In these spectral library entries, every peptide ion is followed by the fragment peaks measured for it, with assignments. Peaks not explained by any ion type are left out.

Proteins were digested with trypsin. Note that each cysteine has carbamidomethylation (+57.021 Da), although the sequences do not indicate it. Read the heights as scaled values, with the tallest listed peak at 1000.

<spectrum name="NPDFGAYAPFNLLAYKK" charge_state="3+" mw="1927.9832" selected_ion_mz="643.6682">
<mass>120.081 129.102 130.086 136.076 147.112 195.076 212.102 213.087 217.134 235.108 245.129 275.207 292.128 359.170 438.272 509.308 547.323 582.838 622.389 849.514 996.583 1093.642</mass>
<i>809 538 99 1000 373 131 278 83 124 76 69 89 87 127 115 274 370 79 136 266 243 424</i>
<ion>"imm(F)" "y1-H2O" "y1-NH3" "imm(Y)" "y1" "b2-NH3" "b2" "internal PD" "internal PF-CO" "internal AY" "internal PF" "y2" "internal GAY" "internal PFN" "y3" "y4" "y9++" "y10++" "y5" "y7" "y8" "y9"</ion>
</spectrum>
Estimated probability: 99%

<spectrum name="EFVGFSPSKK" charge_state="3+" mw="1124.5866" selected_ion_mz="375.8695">
<mass>120.081 129.102 130.086 147.113 157.097 177.102 185.092 205.097 207.112 216.134 221.144 230.150 235.107 249.124 259.107 264.660 273.665 274.118 275.207 277.117 292.127 313.186 347.199 358.176 362.239 366.705 400.217 441.280 459.291 528.312 546.323 693.391 750.413</mass>
<i>1000 341 108 200 92 656 76 203 62 133 40 101 140 527 51 80 96 36 100 62 60 151 35 53 130 72 69 64 524 50 503 70 275</i>
<ion>"imm(F)" "y1-H2O" "y1-NH3" "y1" "internal VG" "internal GF-CO" "internal SP" "internal GF" "internal FS-CO" "internal SK" "y4-H2O++" "y4++" "internal FS" "a2" "b2-H2O" "y5-H2O++" "y5++" "internal GFS-H2O" "y2" "b2" "internal GFS" "internal PSK" "y6++" "b3-H2O" "y3" "y7-H2O++" "internal SPSK" "y4-H2O" "y4" "y5-H2O" "y5" "y6" "y7"</ion>
</spectrum>
Estimated probability: 99%